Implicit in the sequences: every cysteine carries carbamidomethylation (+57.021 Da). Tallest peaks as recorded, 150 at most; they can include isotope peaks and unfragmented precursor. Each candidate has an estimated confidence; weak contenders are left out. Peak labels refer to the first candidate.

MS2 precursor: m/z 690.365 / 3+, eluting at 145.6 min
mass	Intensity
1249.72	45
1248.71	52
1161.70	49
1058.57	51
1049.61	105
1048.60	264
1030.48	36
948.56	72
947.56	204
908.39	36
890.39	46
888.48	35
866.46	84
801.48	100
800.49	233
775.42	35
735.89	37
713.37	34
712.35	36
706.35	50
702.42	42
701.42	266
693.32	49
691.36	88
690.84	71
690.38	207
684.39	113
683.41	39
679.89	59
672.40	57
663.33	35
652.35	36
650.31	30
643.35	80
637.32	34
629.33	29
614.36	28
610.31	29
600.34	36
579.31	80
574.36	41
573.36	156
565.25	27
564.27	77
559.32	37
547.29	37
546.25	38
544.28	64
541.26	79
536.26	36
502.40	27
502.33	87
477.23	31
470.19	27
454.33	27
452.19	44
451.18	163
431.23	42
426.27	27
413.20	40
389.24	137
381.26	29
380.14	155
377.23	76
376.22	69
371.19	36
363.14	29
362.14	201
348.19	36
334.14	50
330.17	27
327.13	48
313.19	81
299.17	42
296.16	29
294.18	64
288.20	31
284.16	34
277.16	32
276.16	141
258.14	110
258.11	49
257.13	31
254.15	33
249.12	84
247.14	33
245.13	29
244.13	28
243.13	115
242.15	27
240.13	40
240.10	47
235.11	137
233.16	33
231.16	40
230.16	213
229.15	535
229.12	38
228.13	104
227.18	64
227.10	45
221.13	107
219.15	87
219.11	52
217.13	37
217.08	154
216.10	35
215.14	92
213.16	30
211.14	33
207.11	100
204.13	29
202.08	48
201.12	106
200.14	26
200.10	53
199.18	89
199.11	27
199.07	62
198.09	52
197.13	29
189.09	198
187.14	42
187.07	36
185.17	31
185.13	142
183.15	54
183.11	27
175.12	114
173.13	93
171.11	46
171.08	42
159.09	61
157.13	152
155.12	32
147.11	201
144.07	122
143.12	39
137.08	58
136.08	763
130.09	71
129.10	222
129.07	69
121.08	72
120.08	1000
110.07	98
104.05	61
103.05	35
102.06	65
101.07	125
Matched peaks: 147.11 [y1 +K] | 276.16 [y2 +E] | 389.24 [y3 +I] | 502.33 [y4 +L] | 573.36 [y5 +A] | 701.42 [y6 +Q] | 800.49 [y7 +V] | 947.56 [y8 +F] | 1048.60 [y9 +T] | 1161.70 [y10 +L] | 1248.71 [y11 +S] | 217.08 [b2 +DT] | 380.14 [b3 +Y] | 451.18 [b4 +A] | 564.27 [b5 +L] | 693.32 [b6 +E] | 908.39 [b8 +QS] | 129.10 [y1-H2O] | 130.09 [y1-NH3] | 258.14 [y2-H2O] | 683.41 [y6-H2O] | 684.39 [y6-NH3] | 679.89 [y12-H2O^2+] | 199.07 [b2-H2O] | 362.14 [b3-H2O] | 546.25 [b5-H2O] | 890.39 [b8-H2O] | 189.09 [a2] | 157.13 [int(AL-CO)] | 173.13 [int(SL-CO)] | 183.11 [int(SL-H2O)] | 185.13 [int(AL)] | 187.14 [int(LT-CO)] | 197.13 [int(LT-H2O)] | 198.09 [int(QS-H2O)] | 199.18 [int(LI-CO)] | 200.10 [int(QA)] | 200.14 [int(VQ-CO)] | 201.12 [int(SL)] | 207.11 [int(YA-CO)] | 215.14 [int(LT)] | 216.10 [int(QS)] | 219.15 [int(FV-CO)] | 221.13 [int(TF-CO)] | 227.18 [int(LI)] | 228.13 [int(VQ)] | 235.11 [int(YA)] | 240.10 [int(EQ-H2O)] | 243.13 [int(LE)] | 247.14 [int(FV)] | 249.12 [int(TF)] | 258.11 [int(EQ)] | 299.17 [int(VQA)] | 313.19 [int(QAL)] | 348.19 [int(YAL)] | 426.27 [int(QALI)] | 477.23 [int(YALE)] | 101.07 [immonium Q] | 102.06 [immonium E] | 120.08 [immonium F] | 136.08 [immonium Y] | 121.08 [immonium F M+1] | 137.08 [immonium Y M+1] | 277.16 [y2 M+1] | 363.14 [b3-H2O M+1] | 452.19 [b4 M+1] | 574.36 [y5 M+1] | 702.42 [y6 M+1] | 948.56 [y8 M+1] | 1049.61 [y9 M+1]
Likeliest peptide: DTYALEQSLTFVQALIEK
Conf.: very high
Modified residues: none
Chemical formula: C94H149N21O31
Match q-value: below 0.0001
From protein: Metabotropic glutamate receptor 8 (Grm8, P47743)
Location: 109-126
Species: Mus musculus
Precursor neutral mass: 2068.073 Da
Order not fixed by the main ion series: D1-T2

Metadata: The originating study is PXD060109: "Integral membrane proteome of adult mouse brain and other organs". Species sampled: Mus musculus. Recorded for this sample: genotype: wild type; material: forebrain; extract: integral membrane fraction (carbonate-extracted); time: adult. Cleaved with trypsin.